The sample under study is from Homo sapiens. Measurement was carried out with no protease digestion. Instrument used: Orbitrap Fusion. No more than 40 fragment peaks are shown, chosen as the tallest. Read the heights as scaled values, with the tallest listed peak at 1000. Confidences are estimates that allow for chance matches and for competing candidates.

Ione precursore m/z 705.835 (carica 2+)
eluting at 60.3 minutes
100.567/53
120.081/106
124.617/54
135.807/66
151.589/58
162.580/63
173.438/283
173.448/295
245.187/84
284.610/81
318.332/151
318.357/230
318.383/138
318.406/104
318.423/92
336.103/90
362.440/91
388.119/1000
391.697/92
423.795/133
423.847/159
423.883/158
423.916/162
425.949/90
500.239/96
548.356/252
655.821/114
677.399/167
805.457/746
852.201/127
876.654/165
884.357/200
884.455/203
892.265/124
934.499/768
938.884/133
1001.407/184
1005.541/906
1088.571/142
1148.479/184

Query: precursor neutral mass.
Applying (m/z − 1.00728) × 2 yields 1409.655 Da.

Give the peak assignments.
245.187 y2
548.356 y4
677.399 y5
805.457 y6
934.499 y7
1005.541 y8
1088.571 y9-CH4SO
388.119 b3-H2O
1001.407 b8-H2O
1148.479 b9-H2O
120.081 imm F

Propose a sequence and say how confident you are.
EEM[Oxidation]AEQERFLL (firm)

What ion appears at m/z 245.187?
The signal at m/z 245.187 corresponds to y2, namely the last 2 residues (LL), charge 1+.